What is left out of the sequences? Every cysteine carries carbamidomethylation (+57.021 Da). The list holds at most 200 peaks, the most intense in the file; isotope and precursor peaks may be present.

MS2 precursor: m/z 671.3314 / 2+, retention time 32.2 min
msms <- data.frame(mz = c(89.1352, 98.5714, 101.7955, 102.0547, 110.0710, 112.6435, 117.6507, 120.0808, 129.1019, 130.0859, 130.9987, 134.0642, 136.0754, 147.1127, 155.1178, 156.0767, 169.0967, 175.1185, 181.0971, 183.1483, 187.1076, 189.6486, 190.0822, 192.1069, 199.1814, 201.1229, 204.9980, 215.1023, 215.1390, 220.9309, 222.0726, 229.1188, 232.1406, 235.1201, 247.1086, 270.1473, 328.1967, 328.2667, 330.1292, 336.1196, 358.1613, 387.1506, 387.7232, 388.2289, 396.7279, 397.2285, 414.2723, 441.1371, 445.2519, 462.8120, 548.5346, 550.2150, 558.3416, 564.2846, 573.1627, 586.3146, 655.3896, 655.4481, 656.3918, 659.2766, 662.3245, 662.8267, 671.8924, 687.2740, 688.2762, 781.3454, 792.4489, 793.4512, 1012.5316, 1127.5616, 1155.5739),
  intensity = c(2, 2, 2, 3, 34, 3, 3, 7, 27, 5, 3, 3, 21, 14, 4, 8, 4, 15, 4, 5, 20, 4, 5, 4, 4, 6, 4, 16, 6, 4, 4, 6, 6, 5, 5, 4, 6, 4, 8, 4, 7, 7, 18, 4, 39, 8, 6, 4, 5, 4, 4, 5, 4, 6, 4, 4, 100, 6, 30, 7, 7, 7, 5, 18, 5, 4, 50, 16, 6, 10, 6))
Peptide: none found

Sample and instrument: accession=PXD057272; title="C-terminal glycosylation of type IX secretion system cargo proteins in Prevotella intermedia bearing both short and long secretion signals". Taxonomy: Prevotella intermedia ATCC 25611 = DSM 20706. Proteolysis: trypsin. The experiment used Orbitrap Fusion Lumos as its mass spectrometer.